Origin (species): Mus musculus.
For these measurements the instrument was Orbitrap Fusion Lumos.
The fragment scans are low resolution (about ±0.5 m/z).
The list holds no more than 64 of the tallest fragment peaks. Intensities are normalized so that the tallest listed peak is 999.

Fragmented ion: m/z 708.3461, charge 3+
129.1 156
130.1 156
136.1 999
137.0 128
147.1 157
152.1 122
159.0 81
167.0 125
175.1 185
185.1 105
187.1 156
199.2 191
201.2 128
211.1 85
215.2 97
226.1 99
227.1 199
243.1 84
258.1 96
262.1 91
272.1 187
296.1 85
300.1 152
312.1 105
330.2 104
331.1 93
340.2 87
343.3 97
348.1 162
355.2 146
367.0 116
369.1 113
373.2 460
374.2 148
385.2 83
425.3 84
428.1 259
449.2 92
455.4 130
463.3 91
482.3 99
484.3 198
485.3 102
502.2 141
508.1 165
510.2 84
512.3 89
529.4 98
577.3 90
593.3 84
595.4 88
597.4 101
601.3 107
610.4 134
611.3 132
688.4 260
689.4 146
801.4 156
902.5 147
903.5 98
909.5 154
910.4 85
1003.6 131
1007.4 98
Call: LLQEGS(ph)PSDITTLSVEPEK
Confidence: 85%
Other candidates: LLQEGSPS(ph)DITTLSVEPEK (confidence 15%)
Too few site-determining ions to place the modification firmly.
Monoisotopic mass: 2122.0083 Da
Error: +3.9 ppm
Matched intensity: 34%
Cleavages seen: 11 of 18
Residues the ladder does not order: Q3-E4, G5-D9, P17-E18
Fragment annotation for the leading candidate:
147.1 → y(1)
187.1 → y(3)^2
199.2 → a(2)
227.1 → b(2)
258.1 → y(2)-18
355.2 → b(3) or y(3)-18
373.2 → y(3)
374.2 → y(3)+i
455.4 → b(9)-98^2
484.3 → b(4)
502.2 → y(4)
601.3 → y(5)
688.4 → y(6)
689.4 → y(6)+i
801.4 → y(7)
902.5 → y(8)
903.5 → y(8)+i
1003.6 → y(9)
1007.4 → b(9)